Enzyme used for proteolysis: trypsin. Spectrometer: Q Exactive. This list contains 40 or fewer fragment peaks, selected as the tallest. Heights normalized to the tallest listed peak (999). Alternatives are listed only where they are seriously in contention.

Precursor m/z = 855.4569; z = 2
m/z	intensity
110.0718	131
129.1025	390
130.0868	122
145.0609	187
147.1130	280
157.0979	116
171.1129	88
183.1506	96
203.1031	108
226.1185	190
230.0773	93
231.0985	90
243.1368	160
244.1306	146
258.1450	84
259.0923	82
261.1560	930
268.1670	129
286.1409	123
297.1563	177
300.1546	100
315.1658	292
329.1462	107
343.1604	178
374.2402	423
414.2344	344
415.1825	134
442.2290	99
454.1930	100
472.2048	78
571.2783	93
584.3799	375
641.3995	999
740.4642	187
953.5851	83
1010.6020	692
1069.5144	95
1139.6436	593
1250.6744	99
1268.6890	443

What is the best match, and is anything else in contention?
VGN[+0.9840]GLEEGVNVGPIINK (high, 98%)

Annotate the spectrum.
129.1025 is a2, 130.0868 is y1-NH3, 147.1130 is y1, 157.0979 is b2, 171.1129 is internal GL, 230.0773 is internal GN[+0.9840]G, 231.0985 is internal EE-CO, 243.1368 is internal LE, 244.1306 is a3, 259.0923 is internal EE, 261.1560 is y2, 268.1670 is internal GPI, 286.1409 is internal N[+0.9840]GL, 300.1546 is internal GLE, 329.1462 is b4, 343.1604 is internal GN[+0.9840]GL, 374.2402 is y3, 414.2344 is a5, 415.1825 is internal N[+0.9840]GLE, 442.2290 is b5, 571.2783 is b6, 584.3799 is y5, 641.3995 is y6, 740.4642 is y7, 953.5851 is y9, 1010.6020 is y10, 1069.5144 is b11, 1139.6436 is y11, 1250.6744 is y12-H2O, 1268.6890 is y12

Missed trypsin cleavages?
No missed sites.

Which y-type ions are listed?
y1, y2, y3, y5, y6, y7, y9, y10, y11 and y12.